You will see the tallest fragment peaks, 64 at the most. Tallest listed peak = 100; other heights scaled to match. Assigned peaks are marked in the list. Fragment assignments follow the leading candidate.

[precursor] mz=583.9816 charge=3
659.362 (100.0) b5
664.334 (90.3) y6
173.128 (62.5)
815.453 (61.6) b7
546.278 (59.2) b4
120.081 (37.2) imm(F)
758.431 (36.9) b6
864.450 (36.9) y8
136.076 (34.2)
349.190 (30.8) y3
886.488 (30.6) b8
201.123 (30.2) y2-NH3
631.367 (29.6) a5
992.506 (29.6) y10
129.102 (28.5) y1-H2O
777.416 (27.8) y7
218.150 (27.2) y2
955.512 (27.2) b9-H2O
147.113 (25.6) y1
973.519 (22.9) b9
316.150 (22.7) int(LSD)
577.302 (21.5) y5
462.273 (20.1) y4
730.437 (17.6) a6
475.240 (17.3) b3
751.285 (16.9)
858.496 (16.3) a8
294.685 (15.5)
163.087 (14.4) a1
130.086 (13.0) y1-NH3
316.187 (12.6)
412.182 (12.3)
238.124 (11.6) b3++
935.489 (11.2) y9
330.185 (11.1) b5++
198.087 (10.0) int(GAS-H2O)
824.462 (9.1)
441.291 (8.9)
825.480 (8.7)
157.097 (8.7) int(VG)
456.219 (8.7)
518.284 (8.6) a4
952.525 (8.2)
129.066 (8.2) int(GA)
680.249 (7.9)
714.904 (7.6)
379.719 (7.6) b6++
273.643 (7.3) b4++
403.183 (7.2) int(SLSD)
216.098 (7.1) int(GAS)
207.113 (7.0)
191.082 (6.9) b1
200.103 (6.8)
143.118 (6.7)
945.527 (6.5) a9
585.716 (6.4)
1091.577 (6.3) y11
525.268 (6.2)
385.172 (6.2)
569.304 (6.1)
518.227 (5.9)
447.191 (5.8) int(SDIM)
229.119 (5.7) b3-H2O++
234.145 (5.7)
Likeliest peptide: [Carbamyl]-FQRAIVGASLSDIMAK (good, 90%)
Monoisotopic mass: 1748.9243 Da
Precursor error: -0.8 ppm
Share of listed intensity explained: 79%
Backbone bonds with an ion: 14 of 15
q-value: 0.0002
Protein's organism: Trichoplusia ni
Measured neutral mass: 1748.923 Da

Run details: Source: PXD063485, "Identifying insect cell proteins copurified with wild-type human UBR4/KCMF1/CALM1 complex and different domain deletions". Species: Trichoplusia ni. The sample: strain: High Five cells; material: purified recombinant human UBR4/KCMF1/CALM1 complex with copurified insect proteins; extract: HisTrap affinity and size-exclusion purification. Digested with trypsin. MS instrument: Orbitrap Exploris 480 | fragmentation: HCD.